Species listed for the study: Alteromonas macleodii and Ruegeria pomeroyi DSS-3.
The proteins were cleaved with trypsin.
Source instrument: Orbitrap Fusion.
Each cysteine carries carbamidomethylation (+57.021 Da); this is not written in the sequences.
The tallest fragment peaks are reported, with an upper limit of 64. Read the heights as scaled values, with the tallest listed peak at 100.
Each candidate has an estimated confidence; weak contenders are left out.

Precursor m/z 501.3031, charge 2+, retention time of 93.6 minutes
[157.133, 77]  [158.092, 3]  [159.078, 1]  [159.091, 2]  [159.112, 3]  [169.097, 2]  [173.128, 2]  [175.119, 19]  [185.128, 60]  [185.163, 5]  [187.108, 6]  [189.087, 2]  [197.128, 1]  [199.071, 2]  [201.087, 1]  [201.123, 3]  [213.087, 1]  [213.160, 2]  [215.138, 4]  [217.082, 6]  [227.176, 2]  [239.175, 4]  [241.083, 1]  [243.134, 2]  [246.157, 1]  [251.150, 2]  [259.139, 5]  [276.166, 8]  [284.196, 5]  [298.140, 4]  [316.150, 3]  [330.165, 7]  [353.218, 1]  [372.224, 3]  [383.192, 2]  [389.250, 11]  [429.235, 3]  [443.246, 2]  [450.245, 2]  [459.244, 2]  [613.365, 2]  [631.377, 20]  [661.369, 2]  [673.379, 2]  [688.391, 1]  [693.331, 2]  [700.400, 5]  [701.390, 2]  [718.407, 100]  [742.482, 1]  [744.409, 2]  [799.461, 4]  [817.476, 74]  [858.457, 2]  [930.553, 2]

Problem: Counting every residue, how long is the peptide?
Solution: Length: 9 residues.

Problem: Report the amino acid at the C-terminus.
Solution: R, arginine.

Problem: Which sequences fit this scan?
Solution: ALVSELLTR, confident

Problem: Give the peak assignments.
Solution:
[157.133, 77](a2)  [158.092, 3](y1-17)  [159.078, 1](?)  [159.091, 2](?)  [159.112, 3](internal VS-28)  [169.097, 2](internal VS-18)  [173.128, 2](?)  [175.119, 19](y1)  [185.128, 60](b2)  [185.163, 5](internal LV-28)  [187.108, 6](internal VS)  [189.087, 2](internal SE-28)  [197.128, 1](internal LT-18)  [199.071, 2](internal SE-18)  [201.087, 1](?)  [201.123, 3](?)  [213.087, 1](?)  [213.160, 2](internal LV)  [215.138, 4](internal LT)  [217.082, 6](internal SE)  [227.176, 2](internal LL)  [239.175, 4](?)  [241.083, 1](?)  [243.134, 2](internal EL)  [246.157, 1](?)  [251.150, 2](?)  [259.139, 5](y2-17)  [276.166, 8](y2)  [284.196, 5](b3)  [298.140, 4](internal VSE-18)  [316.150, 3](internal VSE)  [330.165, 7](internal SEL)  [353.218, 1](b4-18)  [372.224, 3](y3-17)  [383.192, 2](?)  [389.250, 11](y3)  [429.235, 3](internal LVSE)  [443.246, 2](internal SELL)  [450.245, 2](?)  [459.244, 2](?)  [613.365, 2](?)  [631.377, 20](y5)  [661.369, 2](?)  [673.379, 2](?)  [688.391, 1](?)  [693.331, 2](?)  [700.400, 5](y6-18)  [701.390, 2](?)  [718.407, 100](y6)  [742.482, 1](?)  [744.409, 2](?)  [799.461, 4](y7-18)  [817.476, 74](y7)  [858.457, 2](?)  [930.553, 2](y8)
Looks chimeric with: ALEESLNATLFHR, charge 3, m/z 500.93; its peaks: 459.244 y3 | 673.379 y5 | 744.409 y6 | 858.457 y7